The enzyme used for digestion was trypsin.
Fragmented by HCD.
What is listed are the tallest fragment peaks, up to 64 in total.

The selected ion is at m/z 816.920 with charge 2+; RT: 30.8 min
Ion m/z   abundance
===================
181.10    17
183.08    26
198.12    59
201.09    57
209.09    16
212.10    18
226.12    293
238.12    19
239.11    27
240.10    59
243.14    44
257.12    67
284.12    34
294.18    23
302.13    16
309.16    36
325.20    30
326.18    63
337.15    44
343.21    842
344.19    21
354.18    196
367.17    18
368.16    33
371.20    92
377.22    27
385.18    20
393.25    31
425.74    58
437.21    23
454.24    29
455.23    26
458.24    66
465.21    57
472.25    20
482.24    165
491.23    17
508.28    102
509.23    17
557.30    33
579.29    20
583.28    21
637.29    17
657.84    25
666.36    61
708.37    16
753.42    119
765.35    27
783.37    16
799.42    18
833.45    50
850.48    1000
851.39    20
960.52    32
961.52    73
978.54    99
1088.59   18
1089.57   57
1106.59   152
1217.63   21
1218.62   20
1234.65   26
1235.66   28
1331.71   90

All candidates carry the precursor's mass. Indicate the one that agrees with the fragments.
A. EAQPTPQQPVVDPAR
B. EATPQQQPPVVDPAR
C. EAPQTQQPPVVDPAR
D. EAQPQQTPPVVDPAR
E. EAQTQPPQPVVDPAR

(B)
Matching b and y ions: 7 for A, 15 for B, 11 for C, 9 for D and 7 for E.

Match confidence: near certain, 99%
Peak identities:
ion	m/z
b2-H2O+	183.08
int PQ-CO	198.12
b2+	201.09
int PQ	226.12
int QQ	257.12
b3-H2O+	284.12
int PPV	294.18
b3+	302.13
y3-H2O+	325.20
y3-NH3+	326.18
y3+	343.21
int PQQ	354.18
y7++	377.22
int QQQ	385.18
int PPVV	393.25
y8++	425.74
int TPQQ	455.23
y4+	458.24
int PQQQ	482.24
int PPVVD	508.28
b5-H2O+	509.23
y5+	557.30
int PQQQP	579.29
b6-H2O+	637.29
y12-NH3++	657.84
y12++	666.36
y13-NH3++	708.37
y7+	753.42
b7-H2O+	765.35
b7+	783.37
y8-NH3+	833.45
y8+	850.48
y9-H2O+	960.52
y9-NH3+	961.52
y9+	978.54
y10-H2O+	1088.59
y10-NH3+	1089.57
y10+	1106.59
y11-NH3+	1217.63
y11+	1234.65
y11+ M+1	1235.66
y12+	1331.71